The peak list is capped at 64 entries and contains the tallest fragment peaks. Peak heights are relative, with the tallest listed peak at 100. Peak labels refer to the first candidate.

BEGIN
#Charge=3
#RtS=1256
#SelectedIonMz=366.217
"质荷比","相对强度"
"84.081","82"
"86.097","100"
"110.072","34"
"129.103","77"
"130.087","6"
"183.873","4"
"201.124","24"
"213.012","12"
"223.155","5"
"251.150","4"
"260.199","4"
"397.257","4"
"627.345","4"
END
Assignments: {"84.081": "K-NH3 immonium", "86.097": "L/I immonium", "110.072": "H immonium", "129.103": "y1-H2O", "130.087": "y1-NH3", "223.155": "internal-HL-CO", "251.150": "internal-HL", "260.199": "y2", "397.257": "y3", "627.345": "y5"}
Top hit: IKDLTEHLK (0.90)
Modifications: none
Elemental formula: C49H85N13O15
Calculated mass: 1095.6288 Da
Matched intensity: 89%
Backbone bonds with an ion: 3 of 8
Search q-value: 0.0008
Measured neutral mass: 1095.629 Da
Residues whose order the peaks leave open: I1-L4, T5-E6, L8-K9

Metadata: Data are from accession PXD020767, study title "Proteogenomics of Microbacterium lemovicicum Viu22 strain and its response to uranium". This one is from Microbacterium sp. LEw-1055. Sample details: strain: Viu22. The proteins were cleaved with trypsin. Data were collected on Q Exactive HF.